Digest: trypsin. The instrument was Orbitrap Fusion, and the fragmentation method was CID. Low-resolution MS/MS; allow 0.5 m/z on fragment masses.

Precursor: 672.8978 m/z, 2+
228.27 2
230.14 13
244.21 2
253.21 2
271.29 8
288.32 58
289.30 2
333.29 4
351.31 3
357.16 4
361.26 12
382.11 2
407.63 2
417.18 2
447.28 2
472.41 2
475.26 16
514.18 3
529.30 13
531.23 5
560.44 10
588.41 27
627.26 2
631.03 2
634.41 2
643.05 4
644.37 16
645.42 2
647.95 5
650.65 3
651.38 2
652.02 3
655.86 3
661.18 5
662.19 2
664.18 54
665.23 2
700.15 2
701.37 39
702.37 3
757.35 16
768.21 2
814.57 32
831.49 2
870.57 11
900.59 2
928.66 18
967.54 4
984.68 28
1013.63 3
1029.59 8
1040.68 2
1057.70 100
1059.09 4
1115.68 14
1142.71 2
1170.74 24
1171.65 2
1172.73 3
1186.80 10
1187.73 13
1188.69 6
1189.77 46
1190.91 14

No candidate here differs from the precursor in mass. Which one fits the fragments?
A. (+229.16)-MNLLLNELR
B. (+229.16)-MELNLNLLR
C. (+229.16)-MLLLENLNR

(+229.16)-MNLLLNELR, labeled A.

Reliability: 0.99
Identified fragments: 288.32 is y_2+, 417.18 is y_3+, 644.37 is y_5+, 757.35 is y_6+, 870.57 is y_7+, 984.68 is y_8+, 361.26 is b_1+, 475.26 is b_2+, 588.41 is b_3+, 701.37 is b_4+, 814.57 is b_5+, 928.66 is b_6+, 1057.70 is b_7+, 1170.74 is b_8+, 271.29 is y_2-NH3+, 967.54 is y_8-NH3+, 1040.68 is b_7-NH3+, 333.29 is a_1+, 447.28 is a_2+, 560.44 is a_3+, 900.59 is a_6+, 1142.71 is a_8+, 664.18 is prec-H2O++, 645.42 is y_5+ iso1, 702.37 is b_4+ iso1, 1171.65 is b_8+ iso1